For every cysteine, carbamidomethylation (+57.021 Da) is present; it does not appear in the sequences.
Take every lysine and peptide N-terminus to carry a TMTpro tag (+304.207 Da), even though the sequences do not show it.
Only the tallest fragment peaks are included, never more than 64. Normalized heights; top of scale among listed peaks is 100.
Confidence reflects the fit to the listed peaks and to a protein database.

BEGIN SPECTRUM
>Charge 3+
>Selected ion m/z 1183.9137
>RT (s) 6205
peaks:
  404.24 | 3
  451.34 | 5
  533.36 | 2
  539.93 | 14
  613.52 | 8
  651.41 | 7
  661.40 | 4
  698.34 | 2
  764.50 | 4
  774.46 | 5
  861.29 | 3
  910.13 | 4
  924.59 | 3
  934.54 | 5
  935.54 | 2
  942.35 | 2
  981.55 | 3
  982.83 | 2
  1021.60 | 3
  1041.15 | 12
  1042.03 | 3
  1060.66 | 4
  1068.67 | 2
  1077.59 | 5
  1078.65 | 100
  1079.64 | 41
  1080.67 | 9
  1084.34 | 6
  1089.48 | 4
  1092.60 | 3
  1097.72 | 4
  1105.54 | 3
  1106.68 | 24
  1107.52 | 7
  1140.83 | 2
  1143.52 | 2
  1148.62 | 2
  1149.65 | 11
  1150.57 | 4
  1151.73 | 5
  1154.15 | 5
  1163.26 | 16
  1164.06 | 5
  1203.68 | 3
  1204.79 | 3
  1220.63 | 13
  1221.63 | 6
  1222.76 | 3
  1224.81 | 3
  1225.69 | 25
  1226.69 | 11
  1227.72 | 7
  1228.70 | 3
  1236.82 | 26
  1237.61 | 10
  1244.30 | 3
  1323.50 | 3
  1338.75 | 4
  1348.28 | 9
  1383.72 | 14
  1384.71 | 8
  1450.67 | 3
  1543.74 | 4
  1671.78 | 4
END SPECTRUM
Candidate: VEQLCSGAAYCQFM[Oxidation]DMLFPGCISLK
Certainty: 0.80
Alternative assignments: VEQLCSGAAYCQFMDM[Oxidation]LFPGCISLK (confidence 0.20)
The peaks do not settle the modification site.
Protein: Microtubule-associated protein RP/EB family member 2 (MAPRE2, Q15555); Measured neutral mass: 3548.719 Da
Fragment matches under the best match: b1 (404.24); y1 (451.34); b2 (533.36); y7 2+ or b7 2+ (539.93); y8 2+ (613.52); y3 (651.41); b3 (661.40); y4 (764.50); b4 (774.46); b13 2+ (910.13); y5 (924.59); b5 (934.54); b5 isotope (935.54); y6 (981.55); b6 (1021.60); b15 2+ (1041.15); y7 (1078.65); y7 isotope (1079.64); b16 2+ (1106.68); b8 (1149.65); b8 isotope (1150.57); b17-H2O 2+ (1154.15); b17 2+ (1163.26); b9-NH3 (1203.68); b9-NH3 isotope (1204.79); b9 (1220.63); b9 isotope (1221.63); y8 (1225.69); y8 isotope (1226.69); y18 2+ or b18 2+ (1236.82); y9 (1338.75); b10 (1383.72); b11 (1543.74); b12 (1671.78)

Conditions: The analysed material came from Homo sapiens. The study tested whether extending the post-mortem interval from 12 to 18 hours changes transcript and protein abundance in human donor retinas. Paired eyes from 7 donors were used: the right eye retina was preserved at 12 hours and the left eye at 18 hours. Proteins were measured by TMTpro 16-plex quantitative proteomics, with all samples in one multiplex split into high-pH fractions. Conditions of this sample: material: retina (macular punch inferior to fovea); mixed in multiplex: post-mortem interval 12 h and 18 h, 7 donors; fraction: high pH fraction 33% acetonitrile. Digestion enzyme: trypsin. Acquisition: CID on Orbitrap Eclipse. Fragments were measured at unit resolution, so match them within 0.5 m/z.